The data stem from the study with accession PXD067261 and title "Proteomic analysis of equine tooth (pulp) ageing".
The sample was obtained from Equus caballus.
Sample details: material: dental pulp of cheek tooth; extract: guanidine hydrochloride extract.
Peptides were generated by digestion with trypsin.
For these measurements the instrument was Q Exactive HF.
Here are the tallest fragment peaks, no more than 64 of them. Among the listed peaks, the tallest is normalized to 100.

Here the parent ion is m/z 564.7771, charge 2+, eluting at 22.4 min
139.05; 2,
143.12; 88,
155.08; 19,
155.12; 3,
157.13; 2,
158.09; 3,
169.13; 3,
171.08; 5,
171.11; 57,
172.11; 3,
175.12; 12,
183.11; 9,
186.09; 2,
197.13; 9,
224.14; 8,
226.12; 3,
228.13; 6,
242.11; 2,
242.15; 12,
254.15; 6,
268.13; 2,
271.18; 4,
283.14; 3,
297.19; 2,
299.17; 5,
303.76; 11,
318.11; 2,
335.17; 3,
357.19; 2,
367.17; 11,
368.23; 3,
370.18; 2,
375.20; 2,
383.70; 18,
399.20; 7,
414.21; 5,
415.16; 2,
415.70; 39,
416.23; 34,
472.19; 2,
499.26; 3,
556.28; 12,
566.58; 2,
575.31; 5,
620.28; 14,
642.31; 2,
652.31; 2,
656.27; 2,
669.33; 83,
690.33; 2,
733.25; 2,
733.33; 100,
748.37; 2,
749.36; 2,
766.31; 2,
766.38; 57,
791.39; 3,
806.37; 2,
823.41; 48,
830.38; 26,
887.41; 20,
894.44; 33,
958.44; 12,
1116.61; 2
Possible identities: {"GLAGPP(+15.99)GM(+15.99)P(+15.99)GAR": 0.75}
Precursor neutral mass: 1127.540 Da
Fragment ions:
- a2, 143.12
- int(GP), 155.08
- y1-NH3, 158.09
- int(P(+15.99)G), 171.08
- b2, 171.11
- y1, 175.12
- b3-H2O, 224.14
- int(AGP), 226.12
- int(P(+15.99)GA), 242.11
- b3, 242.15
- int(GPP(+15.99)), 268.13
- a4, 271.18
- b4, 299.17
- int(P(+15.99)GM(+15.99)), 318.11
- y7-CH4SO 2+, 335.17
- y7 2+, 367.17
- y8-CH4SO 2+, 383.70
- y4-NH3, 399.20
- int(PP(+15.99)GM(+15.99)), 415.16
- y8 2+, 415.70
- y4, 416.23
- y5-CH4SO, 499.26
- y6-CH4SO, 556.28
- y6, 620.28
- y7-CH4SO, 669.33
- y7, 733.33
- y8-CH4SO, 766.38
- y9-CH4SO, 823.41
- y8, 830.38
- y9, 887.41
- y10-CH4SO, 894.44
- y10, 958.44